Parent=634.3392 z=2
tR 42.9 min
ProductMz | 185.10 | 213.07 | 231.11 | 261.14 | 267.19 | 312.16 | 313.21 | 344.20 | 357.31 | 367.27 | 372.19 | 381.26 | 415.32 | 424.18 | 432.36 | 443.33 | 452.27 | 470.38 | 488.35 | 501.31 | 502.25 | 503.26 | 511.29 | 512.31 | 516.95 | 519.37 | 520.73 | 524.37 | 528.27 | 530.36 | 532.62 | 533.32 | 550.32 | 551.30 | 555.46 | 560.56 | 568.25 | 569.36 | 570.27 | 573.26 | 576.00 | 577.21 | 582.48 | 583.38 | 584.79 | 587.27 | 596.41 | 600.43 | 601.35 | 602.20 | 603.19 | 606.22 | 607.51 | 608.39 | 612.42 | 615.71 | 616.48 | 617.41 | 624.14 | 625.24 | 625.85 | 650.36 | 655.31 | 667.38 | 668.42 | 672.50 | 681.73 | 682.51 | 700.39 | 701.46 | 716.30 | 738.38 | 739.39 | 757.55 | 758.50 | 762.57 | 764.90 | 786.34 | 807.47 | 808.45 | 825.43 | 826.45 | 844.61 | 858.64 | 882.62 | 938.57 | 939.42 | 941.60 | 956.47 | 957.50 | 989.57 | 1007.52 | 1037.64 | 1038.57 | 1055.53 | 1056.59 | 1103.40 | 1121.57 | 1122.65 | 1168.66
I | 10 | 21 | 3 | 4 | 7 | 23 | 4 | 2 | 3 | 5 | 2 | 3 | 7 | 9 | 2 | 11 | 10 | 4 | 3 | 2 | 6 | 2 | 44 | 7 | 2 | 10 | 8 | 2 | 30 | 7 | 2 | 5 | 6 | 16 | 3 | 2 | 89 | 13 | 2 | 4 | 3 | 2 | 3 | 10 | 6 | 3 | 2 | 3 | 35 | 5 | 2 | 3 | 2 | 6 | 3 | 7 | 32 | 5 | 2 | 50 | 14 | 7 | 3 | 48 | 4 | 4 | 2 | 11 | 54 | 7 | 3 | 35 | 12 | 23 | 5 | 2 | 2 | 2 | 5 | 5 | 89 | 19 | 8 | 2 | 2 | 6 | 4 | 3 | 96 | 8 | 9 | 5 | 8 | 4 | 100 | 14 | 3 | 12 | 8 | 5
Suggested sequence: VLVMSAVGSYNK
Reliability: 0.99
Elemental formula: C56H94N14O17S
Matched intensity: 78%
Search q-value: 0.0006
Measured neutral mass: 1266.664 Da
What each peak is: 1055.53 is y10 | 956.47 is y9 | 825.43 is y8 | 568.25 is y5 | 700.39 is b7 | 625.24 is parent-H2O++ | 667.38 is y6 | 511.29 is y4 | 738.38 is y7 | 601.35 is b6 | 528.27 is y10++ | 312.16 is b3 | 757.55 is b8 | 213.07 is b2 | 551.30 is y5-NH3 | 1056.59 is y10 13C | 569.36 is y5 13C | 1121.57 is b11 | 443.33 is b4 | 682.51 is b7-H2O | 519.37 is y10-H2O++ | 185.10 is a2 | 583.38 is b6-H2O | 989.57 is b10-H2O | 424.18 is y3 | 1122.65 is b11 13C | 957.50 is y9 13C | 844.61 is b9 | 701.46 is b7 13C | 415.32 is a4 | 650.36 is y6-NH3 | 530.36 is b5 | 550.32 is y5-H2O | 502.25 is a5 | 602.20 is b6 13C | 807.47 is y8-H2O | 1007.52 is b10 | 758.50 is b8 13C | 1168.66 is y11 | 261.14 is y2 | 668.42 is y6 13C

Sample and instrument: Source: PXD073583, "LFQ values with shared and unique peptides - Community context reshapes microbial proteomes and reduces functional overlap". The sample: medium: YCFA medium. Proteolytic enzyme: trypsin. The fragmentation method was CID. The fragment scans are low resolution (about ±0.5 m/z).